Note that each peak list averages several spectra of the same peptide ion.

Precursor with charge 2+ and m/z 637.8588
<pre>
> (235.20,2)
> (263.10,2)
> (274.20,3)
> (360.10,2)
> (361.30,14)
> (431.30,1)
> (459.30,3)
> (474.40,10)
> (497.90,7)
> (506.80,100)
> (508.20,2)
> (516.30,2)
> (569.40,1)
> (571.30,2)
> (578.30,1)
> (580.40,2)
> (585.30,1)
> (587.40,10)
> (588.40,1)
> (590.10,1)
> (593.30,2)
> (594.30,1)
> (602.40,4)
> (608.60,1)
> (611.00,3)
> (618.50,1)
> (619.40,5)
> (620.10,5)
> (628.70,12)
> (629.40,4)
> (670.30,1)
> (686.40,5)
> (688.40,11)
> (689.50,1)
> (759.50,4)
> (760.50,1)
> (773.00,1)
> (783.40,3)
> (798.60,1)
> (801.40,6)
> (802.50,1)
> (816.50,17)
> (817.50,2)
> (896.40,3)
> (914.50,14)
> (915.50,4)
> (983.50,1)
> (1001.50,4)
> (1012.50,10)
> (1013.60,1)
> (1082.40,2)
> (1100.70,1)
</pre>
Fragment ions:
y2 274.20
y3 361.30
y4 474.40
y5 587.40
y6 688.40
y7 759.50
y8 816.50
y10 1012.50
y10^2 506.80
y11^2 580.40
b4 459.30
b5 516.30
b8 801.40
b9 914.50
b10 1001.50
y10-H2O^2 497.90
b8-H2O 783.40
b9-H2O 896.40
a2 235.20
parent-H2O^2 628.70
y5 M+1 588.40
y6 M+1 689.50
y7 M+1 760.50
b8 M+1 802.50
y8 M+1 817.50
y10 M+1 1013.60
First choice: DFPVGATLLSVR
Est. probability: 99%
Explained intensity: 81%
Backbone bonds with an ion: 9 of 11
Order not shown by the fragments: P3-V4, V11-R12

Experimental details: Sample from Schizosaccharomyces pombe. How were the ions fragmented? By CID. Fragment masses are of low resolution, good to about 0.5 m/z.